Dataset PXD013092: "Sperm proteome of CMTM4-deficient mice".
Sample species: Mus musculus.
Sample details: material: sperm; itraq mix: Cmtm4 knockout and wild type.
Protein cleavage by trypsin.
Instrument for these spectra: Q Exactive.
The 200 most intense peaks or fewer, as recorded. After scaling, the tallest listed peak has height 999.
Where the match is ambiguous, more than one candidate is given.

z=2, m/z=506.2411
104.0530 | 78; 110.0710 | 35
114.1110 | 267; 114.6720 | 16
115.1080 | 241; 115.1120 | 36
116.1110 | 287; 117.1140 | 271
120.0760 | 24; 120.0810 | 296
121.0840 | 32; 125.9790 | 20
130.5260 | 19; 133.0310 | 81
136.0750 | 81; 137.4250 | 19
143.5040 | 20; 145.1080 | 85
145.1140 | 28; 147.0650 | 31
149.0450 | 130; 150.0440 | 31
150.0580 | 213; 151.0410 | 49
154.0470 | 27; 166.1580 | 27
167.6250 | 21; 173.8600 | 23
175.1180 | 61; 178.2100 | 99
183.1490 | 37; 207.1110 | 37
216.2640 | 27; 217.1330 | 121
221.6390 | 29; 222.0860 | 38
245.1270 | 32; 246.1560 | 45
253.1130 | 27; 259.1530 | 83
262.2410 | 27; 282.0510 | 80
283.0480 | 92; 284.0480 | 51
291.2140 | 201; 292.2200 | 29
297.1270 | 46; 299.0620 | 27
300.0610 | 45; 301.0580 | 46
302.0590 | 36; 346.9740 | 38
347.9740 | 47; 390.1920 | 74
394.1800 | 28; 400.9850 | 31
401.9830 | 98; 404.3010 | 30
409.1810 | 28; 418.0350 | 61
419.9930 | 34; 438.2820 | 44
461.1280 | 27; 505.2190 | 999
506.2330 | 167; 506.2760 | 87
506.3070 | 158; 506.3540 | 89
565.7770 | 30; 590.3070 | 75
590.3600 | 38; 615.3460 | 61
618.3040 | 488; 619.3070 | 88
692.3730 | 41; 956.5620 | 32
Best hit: [+144.1021]-NMDLPFM
Chance of being right: 0.95
Modifications: an iTRAQ 4-plex tag on the N-terminus
Formula: C42[13C]3H70N9[15N]O12S2
Precursor error: -1.0 ppm
Intensity explained: 40%
Bond coverage: 5 of 6
Protein match: Radial spoke head protein 9 homolog (Rsph9, Q9D9V4)
Neutral mass: 1010.468 Da
Residues whose order the peaks leave open: D3-L4
Ion assignments: b4 618.30; imm F 120.08; tag reporter 116.11; tag reporter 117.11; tag reporter 114.11; tag reporter 115.11; y1 150.06; b4 M+1 619.31; tag ion 145.11; b1 259.15; imm M 104.05; a4 590.31; b2 390.19; y2 297.13; tag reporter 115.11; imm F M+1 121.08; y3 394.18